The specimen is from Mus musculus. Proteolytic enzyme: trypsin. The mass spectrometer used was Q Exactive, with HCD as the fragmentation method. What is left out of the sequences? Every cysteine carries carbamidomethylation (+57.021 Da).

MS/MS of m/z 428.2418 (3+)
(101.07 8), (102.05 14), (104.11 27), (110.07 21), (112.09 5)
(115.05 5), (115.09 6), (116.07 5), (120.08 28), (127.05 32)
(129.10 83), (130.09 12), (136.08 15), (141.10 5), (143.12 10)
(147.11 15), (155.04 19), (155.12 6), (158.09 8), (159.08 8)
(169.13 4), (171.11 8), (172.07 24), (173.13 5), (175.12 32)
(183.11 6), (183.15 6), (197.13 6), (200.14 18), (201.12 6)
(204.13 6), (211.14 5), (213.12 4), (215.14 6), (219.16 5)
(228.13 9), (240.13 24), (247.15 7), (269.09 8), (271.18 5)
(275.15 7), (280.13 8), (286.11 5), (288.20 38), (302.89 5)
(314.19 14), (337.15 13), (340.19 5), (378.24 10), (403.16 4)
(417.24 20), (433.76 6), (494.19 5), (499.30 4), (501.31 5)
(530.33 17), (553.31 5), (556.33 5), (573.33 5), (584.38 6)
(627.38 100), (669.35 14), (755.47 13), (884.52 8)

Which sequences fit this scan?
GNNLEKPLELR 99%

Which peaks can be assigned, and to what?
- 627.38: y5
- 288.20: y2
- 175.12: y1
- 172.07: b2
- 417.24: y3
- 155.04: b2-NH3
- 530.33: y4
- 102.05: imm E
- 314.19: y5 2+
- 755.47: y6
- 378.24: y6 2+
- 269.09: b3-NH3
- 884.52: y7
- 158.09: y1-NH3
- 433.76: y7-H2O 2+
- 112.09: imm R-NH3
- 340.19: int PLE
- 556.33: y9 2+
- 286.11: b3
- 271.18: y2-NH3
- 499.30: y8 2+

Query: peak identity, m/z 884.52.
It is y7 at m/z 884.52: the last 7 residues (EKPLELR), charge 1+.

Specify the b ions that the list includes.
b2 and b3.

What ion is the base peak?
The ion observed at m/z 627.38 is y5. It represents the last 5 residues (PLELR), charge 1+.

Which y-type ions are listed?
y1, y2, y3, y4, y5, y6, y7, y8 and y9.